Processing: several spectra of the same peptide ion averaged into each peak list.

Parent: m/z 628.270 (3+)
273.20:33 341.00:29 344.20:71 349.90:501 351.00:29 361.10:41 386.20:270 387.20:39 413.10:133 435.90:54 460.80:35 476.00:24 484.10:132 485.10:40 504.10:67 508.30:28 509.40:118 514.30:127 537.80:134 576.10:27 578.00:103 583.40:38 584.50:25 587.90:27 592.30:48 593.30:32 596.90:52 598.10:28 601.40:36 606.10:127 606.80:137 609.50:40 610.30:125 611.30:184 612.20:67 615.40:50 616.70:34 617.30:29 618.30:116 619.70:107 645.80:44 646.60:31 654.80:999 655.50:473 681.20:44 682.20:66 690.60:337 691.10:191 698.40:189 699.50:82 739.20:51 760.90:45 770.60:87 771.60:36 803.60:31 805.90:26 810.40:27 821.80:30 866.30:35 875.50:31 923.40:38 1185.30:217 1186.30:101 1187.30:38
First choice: C[Pyro-carbamidomethyl]EAC[Carbamidomethyl]APGHFGDPSKPGGR
Assignment confidence: 0.99
Explained intensity: 57%
Peak labels:
y4: 386.20
y5: 514.30
y6: 601.40
y7: 698.40
y7^2: 349.90
y9^2: 435.90
y10^2: 509.40
y11^2: 578.00
y12^2: 606.10
y13^2: 654.80
y14^2: 690.60
y15^2: 770.60
y16^2: 805.90
y16^3: 537.80
b3: 344.20
b4: 504.10
b8: 866.30
b11: 1185.30
y6-H2O: 583.40
y4 isotope: 387.20
y7 isotope: 699.50
b11 isotope: 1186.30

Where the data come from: The biological source of the sample is Rattus norvegicus. The method of fragmentation was CID. Fragment tolerance: 0.5 m/z.